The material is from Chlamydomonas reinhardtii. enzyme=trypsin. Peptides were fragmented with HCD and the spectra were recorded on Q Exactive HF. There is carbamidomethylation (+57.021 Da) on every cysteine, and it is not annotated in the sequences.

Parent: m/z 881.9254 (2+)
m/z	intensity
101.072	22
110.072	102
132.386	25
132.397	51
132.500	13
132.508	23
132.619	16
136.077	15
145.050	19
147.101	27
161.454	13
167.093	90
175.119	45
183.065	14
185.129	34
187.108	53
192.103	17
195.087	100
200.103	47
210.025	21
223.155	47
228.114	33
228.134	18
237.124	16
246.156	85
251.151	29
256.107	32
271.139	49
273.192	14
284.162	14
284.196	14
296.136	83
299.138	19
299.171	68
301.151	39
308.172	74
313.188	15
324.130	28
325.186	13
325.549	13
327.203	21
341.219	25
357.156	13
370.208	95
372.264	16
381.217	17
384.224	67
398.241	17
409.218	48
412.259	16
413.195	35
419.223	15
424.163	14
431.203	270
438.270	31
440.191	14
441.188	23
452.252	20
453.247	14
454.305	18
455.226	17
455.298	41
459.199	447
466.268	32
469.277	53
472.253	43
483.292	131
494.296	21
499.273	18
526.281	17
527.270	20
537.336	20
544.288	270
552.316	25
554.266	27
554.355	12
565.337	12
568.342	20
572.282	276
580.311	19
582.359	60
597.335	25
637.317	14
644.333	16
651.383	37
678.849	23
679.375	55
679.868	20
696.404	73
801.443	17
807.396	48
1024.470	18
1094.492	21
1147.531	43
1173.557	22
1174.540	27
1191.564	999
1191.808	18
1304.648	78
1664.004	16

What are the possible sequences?
YTGHIPASEYATPEAR
Estimated probability: 99%

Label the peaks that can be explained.
175.119 -> y1; 246.156 -> y2; 472.253 -> y4; 644.333 -> y6; 807.396 -> y7; 1191.564 -> y11; 1304.648 -> y12; 459.199 -> b4; 572.282 -> b5; 455.226 -> y4-17; 1173.557 -> y11-18; 1174.540 -> y11-17; 441.188 -> b4-18; 554.266 -> b5-18; 237.124 -> a2; 431.203 -> a4; 544.288 -> a5; 167.093 -> int(GH-28); 195.087 -> int(GH); 223.155 -> int(HI-28); 251.151 -> int(HI); 296.136 -> int(TGH); 308.172 -> int(GHI); 409.218 -> int(TGHI); 110.072 -> immonium H; 136.077 -> immonium Y